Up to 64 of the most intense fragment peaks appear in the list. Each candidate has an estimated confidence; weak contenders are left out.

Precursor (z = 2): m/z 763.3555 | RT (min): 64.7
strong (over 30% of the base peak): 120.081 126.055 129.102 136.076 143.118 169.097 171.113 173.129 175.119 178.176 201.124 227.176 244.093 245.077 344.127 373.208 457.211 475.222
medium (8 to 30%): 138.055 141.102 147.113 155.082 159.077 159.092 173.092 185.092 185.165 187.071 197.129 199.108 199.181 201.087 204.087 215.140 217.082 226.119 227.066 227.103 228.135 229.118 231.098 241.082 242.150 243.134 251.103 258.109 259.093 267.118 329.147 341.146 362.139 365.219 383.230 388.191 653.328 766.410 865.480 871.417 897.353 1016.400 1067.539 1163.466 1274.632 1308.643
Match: GC(+57.02)GPSSDVIETFTR
Estimated probability: 0.85
Precursor mass error: +5.6 ppm
Matched intensity: 13%
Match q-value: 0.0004
Protein: Contactin-1 (Cntn1, P12960)
Location: 890-903
Peptide ends: one end was not made by the enzyme
Identified fragments:
m/z 120.08: immonium F
m/z 175.12: y_1
m/z 653.33: y_5
m/z 766.41: y_6
m/z 865.48: y_7
m/z 1067.54: y_9
m/z 1308.64: y_12

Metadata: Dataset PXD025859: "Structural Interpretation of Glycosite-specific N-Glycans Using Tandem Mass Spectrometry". Experimental condition: organism: Mus musculus; material: brain; treatment: sialidase. Protease: trypsin. Which instrument and fragmentation? Orbitrap Fusion Lumos and HCD.